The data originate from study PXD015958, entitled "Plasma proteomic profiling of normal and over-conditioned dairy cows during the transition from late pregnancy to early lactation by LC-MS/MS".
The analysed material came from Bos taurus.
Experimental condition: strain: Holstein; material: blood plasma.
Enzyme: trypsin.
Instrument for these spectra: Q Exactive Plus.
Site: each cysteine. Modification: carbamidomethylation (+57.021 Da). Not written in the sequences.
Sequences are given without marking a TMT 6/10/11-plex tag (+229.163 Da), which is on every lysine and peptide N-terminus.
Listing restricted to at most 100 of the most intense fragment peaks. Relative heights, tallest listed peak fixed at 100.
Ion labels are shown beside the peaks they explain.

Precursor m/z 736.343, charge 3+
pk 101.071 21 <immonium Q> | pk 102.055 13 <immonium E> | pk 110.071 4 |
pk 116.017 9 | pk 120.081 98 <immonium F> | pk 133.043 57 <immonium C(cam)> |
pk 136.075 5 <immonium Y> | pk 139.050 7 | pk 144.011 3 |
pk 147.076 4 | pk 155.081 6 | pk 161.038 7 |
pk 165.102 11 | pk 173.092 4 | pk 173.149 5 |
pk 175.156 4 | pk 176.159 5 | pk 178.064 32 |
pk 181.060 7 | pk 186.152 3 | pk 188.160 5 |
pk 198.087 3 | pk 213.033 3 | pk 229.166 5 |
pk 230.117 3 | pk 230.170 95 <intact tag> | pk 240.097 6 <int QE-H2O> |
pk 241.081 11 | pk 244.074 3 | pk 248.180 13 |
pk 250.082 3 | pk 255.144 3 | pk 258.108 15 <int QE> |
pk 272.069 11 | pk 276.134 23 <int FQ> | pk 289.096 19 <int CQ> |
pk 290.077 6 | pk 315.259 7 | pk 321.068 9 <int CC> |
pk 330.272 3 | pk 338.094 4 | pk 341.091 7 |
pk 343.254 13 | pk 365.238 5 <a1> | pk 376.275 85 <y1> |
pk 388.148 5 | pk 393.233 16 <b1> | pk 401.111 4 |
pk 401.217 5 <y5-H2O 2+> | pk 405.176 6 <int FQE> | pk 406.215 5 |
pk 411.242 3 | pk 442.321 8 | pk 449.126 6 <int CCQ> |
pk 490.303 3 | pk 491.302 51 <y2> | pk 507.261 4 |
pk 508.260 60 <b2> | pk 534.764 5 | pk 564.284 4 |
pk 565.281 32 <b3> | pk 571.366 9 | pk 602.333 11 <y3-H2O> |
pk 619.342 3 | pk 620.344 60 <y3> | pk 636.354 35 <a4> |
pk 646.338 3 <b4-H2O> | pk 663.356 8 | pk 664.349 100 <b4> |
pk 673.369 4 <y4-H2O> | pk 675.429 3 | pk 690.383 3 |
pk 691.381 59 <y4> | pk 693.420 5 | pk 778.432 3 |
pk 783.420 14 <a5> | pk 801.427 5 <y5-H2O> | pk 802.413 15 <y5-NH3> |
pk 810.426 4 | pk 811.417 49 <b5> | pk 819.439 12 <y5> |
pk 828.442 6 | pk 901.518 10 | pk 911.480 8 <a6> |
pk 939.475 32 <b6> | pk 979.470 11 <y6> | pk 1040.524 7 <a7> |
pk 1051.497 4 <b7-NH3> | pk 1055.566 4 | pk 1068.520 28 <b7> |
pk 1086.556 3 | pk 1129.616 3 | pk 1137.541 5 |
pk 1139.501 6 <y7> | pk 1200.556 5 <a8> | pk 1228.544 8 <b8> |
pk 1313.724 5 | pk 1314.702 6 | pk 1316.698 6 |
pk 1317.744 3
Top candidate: YN[Deamidated]GVFQECCQAEDK (very strong)
Formula: C88[13C]8H145N21[15N]2O32S2 | Theoretical neutral mass: 2206.0077 Da | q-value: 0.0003 | Source protein: Albumin (ALB, P02769) | Species: Bos taurus | Neutral mass: 2206.007 Da | Order taken from the database: none